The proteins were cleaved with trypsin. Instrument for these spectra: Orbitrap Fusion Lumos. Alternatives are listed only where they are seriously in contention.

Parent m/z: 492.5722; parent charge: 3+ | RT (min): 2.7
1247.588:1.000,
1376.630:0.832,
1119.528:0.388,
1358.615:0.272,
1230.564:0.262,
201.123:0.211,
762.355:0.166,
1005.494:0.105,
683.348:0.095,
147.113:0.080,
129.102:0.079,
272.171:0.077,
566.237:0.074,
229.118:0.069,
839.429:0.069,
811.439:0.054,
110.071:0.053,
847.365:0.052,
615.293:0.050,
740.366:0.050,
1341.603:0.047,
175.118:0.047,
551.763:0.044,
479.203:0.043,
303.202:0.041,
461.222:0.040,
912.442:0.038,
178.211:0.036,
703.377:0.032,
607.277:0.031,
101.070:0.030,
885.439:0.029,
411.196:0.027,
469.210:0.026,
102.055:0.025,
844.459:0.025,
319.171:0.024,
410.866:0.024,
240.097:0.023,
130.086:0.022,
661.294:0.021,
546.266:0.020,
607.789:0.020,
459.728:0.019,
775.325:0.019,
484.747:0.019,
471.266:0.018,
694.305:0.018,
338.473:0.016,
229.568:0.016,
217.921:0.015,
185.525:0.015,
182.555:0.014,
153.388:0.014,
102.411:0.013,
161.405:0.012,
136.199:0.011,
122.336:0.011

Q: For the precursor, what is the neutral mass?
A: Subtract 1.00728 from the m/z and multiply the result by 3: 1474.695 Da.

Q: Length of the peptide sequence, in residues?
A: Length: 13 residues.

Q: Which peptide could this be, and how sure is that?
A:
1. VEQNSRPVSC[Carbamidomethyl]SGR	0.99

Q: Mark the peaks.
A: 1247.588 = y11 | 1376.630 = y12 | 1119.528 = y10 | 1358.615 = y12-H2O | 1230.564 = y11-NH3 | 201.123 = a2 | 762.355 = y7 | 1005.494 = y9 | 566.237 = y5 | 229.118 = b2 | 615.293 = y11-H2O++ | 175.118 = y1 | 479.203 = y4 | 101.070 = imm(Q) | 102.055 = imm(E) | 319.171 = y3 | 459.728 = y8++

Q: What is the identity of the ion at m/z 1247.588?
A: The identity of the m/z 1247.588 peak is y11: the last 11 residues (QNSRPVSCSGR), charge 1+.